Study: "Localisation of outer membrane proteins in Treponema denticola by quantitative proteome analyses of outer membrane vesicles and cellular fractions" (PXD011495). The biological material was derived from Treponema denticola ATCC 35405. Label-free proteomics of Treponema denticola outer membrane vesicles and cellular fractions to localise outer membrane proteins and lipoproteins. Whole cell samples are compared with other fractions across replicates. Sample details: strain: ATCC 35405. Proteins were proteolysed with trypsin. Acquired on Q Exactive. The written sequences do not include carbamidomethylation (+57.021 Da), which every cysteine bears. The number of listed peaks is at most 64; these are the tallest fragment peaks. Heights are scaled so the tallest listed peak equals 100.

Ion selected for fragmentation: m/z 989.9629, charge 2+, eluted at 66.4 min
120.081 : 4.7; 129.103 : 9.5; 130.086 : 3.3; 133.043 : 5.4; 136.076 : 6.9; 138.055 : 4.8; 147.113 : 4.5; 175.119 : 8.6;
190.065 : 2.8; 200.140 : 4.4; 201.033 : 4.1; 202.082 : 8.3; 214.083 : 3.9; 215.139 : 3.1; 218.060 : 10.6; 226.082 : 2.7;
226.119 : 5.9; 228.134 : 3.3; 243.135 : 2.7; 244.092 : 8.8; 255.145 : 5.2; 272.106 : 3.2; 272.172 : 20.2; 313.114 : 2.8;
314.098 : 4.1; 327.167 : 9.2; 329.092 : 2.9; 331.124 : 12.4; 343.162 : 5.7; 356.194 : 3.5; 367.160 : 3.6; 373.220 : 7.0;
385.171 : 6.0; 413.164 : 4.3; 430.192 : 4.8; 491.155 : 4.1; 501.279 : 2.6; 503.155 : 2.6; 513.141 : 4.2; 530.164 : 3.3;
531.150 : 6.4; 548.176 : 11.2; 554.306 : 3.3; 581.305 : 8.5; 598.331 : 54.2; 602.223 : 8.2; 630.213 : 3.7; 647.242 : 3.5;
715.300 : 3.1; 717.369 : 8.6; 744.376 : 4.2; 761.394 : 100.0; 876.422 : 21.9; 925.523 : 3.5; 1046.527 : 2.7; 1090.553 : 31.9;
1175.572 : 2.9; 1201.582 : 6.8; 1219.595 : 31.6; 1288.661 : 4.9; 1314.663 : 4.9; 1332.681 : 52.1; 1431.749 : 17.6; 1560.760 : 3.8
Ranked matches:
#1 GCSNEVLETLDYPQTPR - firm, 99%
Modified residues: only the fixed ones
Cleavages seen: 12 of 16
Fragment ions: 133.043 [immonium C(cam)], 136.076 [immonium Y], 175.119 [y1], 190.065 [a2], 202.082 [internal-SN], 215.139 [internal-TL], 218.060 [b2], 226.082 [internal-NE-H2O], 226.119 [internal-PQ], 243.135 [internal-LE], 244.092 [internal-NE], 255.145 [y2-NH3], 272.172 [y2], 313.114 [internal-SNE-H2O], 327.167 [internal-PQT], 331.124 [internal-SNE], 343.162 [internal-NEV], 356.194 [y3-NH3], 373.220 [y3], 430.192 [internal-SNEV], 491.155 [internal-CSNE], 501.279 [y4], 530.164 [b5-H2O], 531.150 [b5-NH3], 548.176 [b5], 581.305 [y5-NH3], 598.331 [y5], 630.213 [b6-NH3], 647.242 [b6], 761.394 [y6], 876.422 [y7], 1090.553 [y9], 1201.582 [y10-H2O], 1219.595 [y10], 1314.663 [y11-H2O], 1332.681 [y11], 1431.749 [y12]